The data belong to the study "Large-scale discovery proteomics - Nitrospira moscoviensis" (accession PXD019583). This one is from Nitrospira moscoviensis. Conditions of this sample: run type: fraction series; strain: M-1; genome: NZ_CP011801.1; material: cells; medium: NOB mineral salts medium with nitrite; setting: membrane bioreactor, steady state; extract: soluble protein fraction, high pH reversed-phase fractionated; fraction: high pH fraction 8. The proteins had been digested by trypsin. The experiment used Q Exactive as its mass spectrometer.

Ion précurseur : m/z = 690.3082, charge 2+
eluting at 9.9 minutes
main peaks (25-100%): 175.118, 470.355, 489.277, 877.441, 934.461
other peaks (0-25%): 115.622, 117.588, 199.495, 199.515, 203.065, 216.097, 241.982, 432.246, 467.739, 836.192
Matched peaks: 175.12 -> y1, 489.28 -> y4, 877.44 -> y7, 934.46 -> y8, 467.74 -> y8++, 203.07 -> b2
Potential peptides:
#1 SDNEGPYQEGKR 0.90
Chemical formula: C56H86N18O23
Calculated mass: 1378.6113 Da
Precursor error: -6.9 ppm
Matched intensity: 60%
Backbone bonds with an ion: 5 of 11
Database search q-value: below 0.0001
Protein's organism: Nitrospira moscoviensis
Residues whose order the peaks leave open: S1-D2, N3-E4, P6-Q8, E9-K11